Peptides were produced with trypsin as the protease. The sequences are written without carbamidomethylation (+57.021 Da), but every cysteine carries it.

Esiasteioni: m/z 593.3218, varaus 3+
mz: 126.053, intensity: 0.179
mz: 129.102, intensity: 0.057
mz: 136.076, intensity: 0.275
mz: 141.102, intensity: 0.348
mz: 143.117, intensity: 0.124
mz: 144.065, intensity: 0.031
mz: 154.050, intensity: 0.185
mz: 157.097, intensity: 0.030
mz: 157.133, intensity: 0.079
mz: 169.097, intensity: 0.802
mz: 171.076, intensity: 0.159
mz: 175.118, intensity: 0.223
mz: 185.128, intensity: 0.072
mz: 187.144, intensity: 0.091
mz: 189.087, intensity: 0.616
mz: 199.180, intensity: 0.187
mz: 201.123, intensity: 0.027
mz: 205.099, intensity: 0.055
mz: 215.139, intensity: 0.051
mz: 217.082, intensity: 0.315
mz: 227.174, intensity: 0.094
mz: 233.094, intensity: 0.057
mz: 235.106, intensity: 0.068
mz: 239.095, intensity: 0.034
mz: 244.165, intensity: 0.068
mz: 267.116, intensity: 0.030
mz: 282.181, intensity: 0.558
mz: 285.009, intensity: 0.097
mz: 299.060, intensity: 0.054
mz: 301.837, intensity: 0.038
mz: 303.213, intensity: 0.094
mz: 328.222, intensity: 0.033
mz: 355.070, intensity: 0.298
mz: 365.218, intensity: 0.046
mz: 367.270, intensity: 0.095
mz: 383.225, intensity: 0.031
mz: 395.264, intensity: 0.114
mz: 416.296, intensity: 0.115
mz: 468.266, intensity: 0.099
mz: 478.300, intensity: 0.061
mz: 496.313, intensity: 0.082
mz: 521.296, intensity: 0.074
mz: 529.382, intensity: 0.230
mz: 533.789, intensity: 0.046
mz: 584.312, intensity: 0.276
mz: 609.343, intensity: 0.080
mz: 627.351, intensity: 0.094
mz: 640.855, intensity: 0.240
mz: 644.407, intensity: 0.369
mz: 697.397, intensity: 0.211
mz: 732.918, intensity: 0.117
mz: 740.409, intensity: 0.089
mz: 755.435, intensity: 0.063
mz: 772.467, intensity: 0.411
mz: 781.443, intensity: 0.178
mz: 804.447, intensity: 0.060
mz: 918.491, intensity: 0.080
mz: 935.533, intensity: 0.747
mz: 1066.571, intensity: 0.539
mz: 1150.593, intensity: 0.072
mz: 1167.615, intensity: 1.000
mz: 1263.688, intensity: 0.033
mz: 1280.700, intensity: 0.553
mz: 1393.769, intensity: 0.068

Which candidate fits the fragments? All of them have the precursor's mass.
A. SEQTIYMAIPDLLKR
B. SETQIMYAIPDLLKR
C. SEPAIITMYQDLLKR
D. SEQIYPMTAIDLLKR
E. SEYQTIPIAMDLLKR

Answer C: SEPAIITMYQDLLKR. The matched b and y ions number 7 for A, 7 for B, 18 for C, 7 for D and 7 for E.

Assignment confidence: 99%
Assignments:
| m/z | ion |
|---|---|
| 1167.62 | y(9) |
| 169.10 | int. PA |
| 935.53 | y(7) |
| 189.09 | a(2) |
| 282.18 | int. PAI |
| 1280.70 | y(10) |
| 1066.57 | y(8) |
| 772.47 | y(6) |
| 644.41 | y(5) |
| 141.10 | int. PA-CO |
| 217.08 | b(2) |
| 584.31 | y(9)^2+ |
| 136.08 | immonium Y |
| 640.86 | y(10)^2+ |
| 529.38 | y(4) |
| 175.12 | y(1) |
| 697.40 | y(11)^2+ |
| 199.18 | int. II-CO |
| 781.44 | y(13)^2+ |
| 732.92 | y(12)^2+ |
| 416.30 | y(3) |
| 395.26 | int. PAII |
| 468.27 | y(7)^2+ |
| 627.35 | int. PAIITM |
| 227.17 | int. II |
| 303.21 | y(2) |
| 187.14 | int. IT-CO |
| 496.31 | int. PAIIT |
| 157.13 | int. AI-CO |
| 521.30 | y(13)^3+ |
| 1150.59 | y(9)-NH3 |
| 185.13 | int. AI |
| 755.44 | y(6)-NH3 |
| 233.09 | int. TM |
| 205.10 | int. TM-CO |
| 215.14 | int. IT |
| 533.79 | y(8)^2+ |
| 328.22 | int. IIT |
| 1263.69 | y(10)-NH3 |